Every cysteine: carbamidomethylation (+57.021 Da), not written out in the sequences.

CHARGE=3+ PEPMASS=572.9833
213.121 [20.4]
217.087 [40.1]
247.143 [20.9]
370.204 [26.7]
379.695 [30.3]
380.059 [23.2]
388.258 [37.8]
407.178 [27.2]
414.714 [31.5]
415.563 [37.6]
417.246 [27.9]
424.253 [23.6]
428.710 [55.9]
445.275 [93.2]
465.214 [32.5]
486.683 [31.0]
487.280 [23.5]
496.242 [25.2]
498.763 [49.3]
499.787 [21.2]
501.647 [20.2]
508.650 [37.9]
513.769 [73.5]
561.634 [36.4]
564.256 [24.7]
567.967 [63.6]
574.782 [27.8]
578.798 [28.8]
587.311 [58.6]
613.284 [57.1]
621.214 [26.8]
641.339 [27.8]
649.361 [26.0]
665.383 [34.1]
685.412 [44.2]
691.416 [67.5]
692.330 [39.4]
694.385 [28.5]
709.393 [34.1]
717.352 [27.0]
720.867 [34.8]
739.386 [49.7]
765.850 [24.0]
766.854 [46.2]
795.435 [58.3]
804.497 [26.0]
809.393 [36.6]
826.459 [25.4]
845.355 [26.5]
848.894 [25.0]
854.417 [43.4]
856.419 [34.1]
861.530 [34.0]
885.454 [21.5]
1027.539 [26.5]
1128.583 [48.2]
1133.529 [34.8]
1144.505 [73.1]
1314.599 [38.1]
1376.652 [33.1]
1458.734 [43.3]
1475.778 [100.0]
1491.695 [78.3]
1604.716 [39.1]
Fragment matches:
y3	388.258
y4	445.275
y6	691.416
y7	804.497
y8	861.530
y9++	499.787
y13	1475.778
b7	856.419
b9++	513.769
b10++	587.311
y13-NH3	1458.734
b10-NH3++	578.798
Suggested sequence: KLFNESHGIFVGLQK
Assignment confidence: firm
Theoretical neutral mass: 1715.9359 Da; Mass error: -4.5 ppm; Share of listed intensity explained: 25%; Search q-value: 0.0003; Protein: Nuclear pore complex protein Nup85 (Nup85, Q8R480); Protein positions: 70-84; Precursor neutral mass: 1715.928 Da

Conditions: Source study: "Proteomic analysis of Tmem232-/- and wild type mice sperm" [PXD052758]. Biological source: Mus musculus. Recorded for this sample: material: sperm from caudal epididymis; time: 8 weeks old; multiplexed genotypes: Tmem232 knockout and wild type. Proteolysis: trypsin. Acquired on timsTOF Pro. The software merged each recognised isotope cluster into one peak at charge 1.